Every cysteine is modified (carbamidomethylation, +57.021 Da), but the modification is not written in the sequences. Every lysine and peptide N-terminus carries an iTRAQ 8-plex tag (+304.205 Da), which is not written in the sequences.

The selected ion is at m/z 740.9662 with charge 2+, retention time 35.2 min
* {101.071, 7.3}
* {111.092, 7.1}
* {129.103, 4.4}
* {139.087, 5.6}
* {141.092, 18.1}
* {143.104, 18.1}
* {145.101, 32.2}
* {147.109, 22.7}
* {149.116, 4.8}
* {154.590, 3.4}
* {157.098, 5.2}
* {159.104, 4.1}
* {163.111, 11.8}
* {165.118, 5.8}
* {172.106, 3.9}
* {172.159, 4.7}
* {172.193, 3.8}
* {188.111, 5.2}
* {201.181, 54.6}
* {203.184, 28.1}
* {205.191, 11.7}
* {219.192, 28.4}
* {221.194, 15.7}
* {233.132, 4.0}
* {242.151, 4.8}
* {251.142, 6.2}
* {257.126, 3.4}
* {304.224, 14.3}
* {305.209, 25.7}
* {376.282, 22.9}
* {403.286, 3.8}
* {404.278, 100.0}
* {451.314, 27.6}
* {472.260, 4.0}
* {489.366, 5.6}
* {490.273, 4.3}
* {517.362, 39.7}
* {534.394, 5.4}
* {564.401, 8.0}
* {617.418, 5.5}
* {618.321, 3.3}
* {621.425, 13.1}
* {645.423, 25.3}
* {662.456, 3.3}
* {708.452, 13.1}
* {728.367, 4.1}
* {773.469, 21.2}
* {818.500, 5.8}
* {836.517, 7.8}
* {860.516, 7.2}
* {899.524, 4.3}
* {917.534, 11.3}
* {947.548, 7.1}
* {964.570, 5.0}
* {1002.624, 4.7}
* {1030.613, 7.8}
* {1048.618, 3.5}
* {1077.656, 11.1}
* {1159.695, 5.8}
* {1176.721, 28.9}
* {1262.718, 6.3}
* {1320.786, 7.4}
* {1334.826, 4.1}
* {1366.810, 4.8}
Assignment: VLQQSGLK
Probability correct: 99%
Modifications: only the fixed ones
Molecular formula: C52[13C]14H117N17[15N]2O18
Monoisotopic mass: 1479.9234 Da
Precursor mass error: -3.8 ppm
Explained intensity: 49%
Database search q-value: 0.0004
Residues the ladder does not order: none
What each peak is:
ion	m/z
b1	404.278
b2	517.362
y1	451.314
tag ion	305.209
b3	645.423
a1	376.282
b4	773.469
y4	708.452
y3	621.425
b6	917.534
y7	1077.656
y2	564.401
b7	1030.613
y5	836.517
imm Q	101.071
b5	860.516
y6-NH3	947.548
y5-H2O	818.500
a2	489.366
a3	617.418
y6	964.570
int(LQ)	242.151
a7	1002.624
b6-H2O	899.524
int(QQ)	257.126

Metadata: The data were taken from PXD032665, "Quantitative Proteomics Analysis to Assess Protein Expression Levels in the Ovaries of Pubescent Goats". Taxonomy: Capra hircus. Protease used: trypsin. The measurements were made on Q Exactive HF.